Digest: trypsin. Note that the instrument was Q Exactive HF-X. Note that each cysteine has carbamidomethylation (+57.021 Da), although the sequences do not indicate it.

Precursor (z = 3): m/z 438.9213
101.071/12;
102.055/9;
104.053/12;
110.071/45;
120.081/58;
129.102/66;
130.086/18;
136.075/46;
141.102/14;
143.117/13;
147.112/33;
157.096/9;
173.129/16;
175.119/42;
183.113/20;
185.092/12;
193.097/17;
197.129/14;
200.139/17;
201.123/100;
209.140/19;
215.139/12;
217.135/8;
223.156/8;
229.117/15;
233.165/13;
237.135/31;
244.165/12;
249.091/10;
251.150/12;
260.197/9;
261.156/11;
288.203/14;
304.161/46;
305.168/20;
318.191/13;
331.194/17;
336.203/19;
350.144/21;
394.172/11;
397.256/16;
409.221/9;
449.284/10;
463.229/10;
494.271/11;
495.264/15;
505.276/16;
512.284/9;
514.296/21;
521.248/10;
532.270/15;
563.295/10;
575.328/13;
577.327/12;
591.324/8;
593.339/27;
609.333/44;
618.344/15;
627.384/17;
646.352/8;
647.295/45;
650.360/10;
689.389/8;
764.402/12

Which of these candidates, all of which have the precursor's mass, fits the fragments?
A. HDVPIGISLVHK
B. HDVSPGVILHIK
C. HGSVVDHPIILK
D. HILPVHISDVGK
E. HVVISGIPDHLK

Answer: E, HVVISGIPDHLK. Number of matched b and y ions: 1 for A, 3 for B, 2 for C, 3 for D and 10 for E.

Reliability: 0.99
Marked peaks: immonium H (110.071); y1-H2O (129.102); y1-NH3 (130.086); y1 (147.112); a2 (209.140); b2 (237.135); y2 (260.197); y5²⁺ (305.168); b3-H2O (318.191); b3 (336.203); internal PDH (350.144); y3 (397.256); b4 (449.284); internal IPDH (463.229); y4-H2O (494.271); y4 (512.284); b6-H2O (575.328); y5-H2O (591.324); b6 (593.339); y5 (609.333)